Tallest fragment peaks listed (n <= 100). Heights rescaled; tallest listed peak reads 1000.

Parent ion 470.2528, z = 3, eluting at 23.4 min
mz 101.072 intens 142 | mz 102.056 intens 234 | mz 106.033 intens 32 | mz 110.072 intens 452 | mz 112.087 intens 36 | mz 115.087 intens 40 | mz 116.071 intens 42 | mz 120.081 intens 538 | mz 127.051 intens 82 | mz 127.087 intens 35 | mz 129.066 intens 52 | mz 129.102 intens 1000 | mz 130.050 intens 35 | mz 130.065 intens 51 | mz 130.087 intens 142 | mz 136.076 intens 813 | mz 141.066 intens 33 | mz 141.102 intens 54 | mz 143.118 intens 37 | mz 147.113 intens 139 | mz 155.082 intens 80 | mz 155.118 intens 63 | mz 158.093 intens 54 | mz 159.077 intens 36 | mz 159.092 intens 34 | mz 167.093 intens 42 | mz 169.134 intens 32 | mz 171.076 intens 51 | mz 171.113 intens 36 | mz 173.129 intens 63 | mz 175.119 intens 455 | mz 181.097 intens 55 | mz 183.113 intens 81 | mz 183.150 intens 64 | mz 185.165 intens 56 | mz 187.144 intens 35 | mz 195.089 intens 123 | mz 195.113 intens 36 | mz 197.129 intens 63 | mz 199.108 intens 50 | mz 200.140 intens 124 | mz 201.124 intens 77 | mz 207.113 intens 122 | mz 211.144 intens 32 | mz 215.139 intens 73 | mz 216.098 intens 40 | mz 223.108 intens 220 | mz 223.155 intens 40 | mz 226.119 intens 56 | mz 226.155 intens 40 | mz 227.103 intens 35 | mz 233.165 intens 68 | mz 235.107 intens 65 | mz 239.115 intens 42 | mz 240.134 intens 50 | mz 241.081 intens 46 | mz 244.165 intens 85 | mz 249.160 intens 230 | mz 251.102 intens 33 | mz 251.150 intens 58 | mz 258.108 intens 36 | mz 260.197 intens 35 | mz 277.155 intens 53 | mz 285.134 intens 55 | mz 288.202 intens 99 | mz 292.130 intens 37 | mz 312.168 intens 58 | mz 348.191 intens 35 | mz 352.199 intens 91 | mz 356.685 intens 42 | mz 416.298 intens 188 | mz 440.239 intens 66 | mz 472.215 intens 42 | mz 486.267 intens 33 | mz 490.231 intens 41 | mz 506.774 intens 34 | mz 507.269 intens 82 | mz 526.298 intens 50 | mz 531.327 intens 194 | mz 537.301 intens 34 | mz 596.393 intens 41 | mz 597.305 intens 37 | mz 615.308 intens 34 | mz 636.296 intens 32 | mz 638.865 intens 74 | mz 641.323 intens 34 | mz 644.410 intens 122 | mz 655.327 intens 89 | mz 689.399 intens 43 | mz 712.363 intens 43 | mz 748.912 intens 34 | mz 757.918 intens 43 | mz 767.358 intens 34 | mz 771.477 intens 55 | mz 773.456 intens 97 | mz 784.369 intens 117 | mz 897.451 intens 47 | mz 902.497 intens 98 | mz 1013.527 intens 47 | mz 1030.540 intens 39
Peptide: KSYQEELDKLR
Est. probability: 99%
Could also be: none
Mods: none
Chemical formula: C61H101N17O21
Precursor error: +0.6 ppm
Bonds covered: 9 of 10
Source protein: FK506-binding protein 15 (FKBP15, Q5T1M5)
Protein positions: 766-776
Precursor neutral mass: 1407.737 Da
Identified fragments: 101.072 [imm(Q)], 102.056 [imm(E)], 112.087 [imm(R-NH3)], 136.076 [imm(Y)], 158.093 [y1-NH3], 175.119 [y1], 181.097 [b3-H2O++], 199.108 [b2-NH3], 200.140 [y3-NH3++], 288.202 [y2], 416.298 [y3], 490.231 [b4-NH3], 506.774 [y8-H2O++], 507.269 [y8-NH3++], 531.327 [y4], 597.305 [y9++], 636.296 [b5], 644.410 [y5], 773.456 [y6], 902.497 [y7], 1013.527 [y8-NH3], 1030.540 [y8]

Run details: Species of origin: Homo sapiens. The sample: strain: ZR-75-1; material: cultured breast cancer cells; health: breast carcinoma cell line; method: label-free LC-MS/MS, Q Exactive. Peptides were generated by digestion with trypsin. Fragmented using HCD.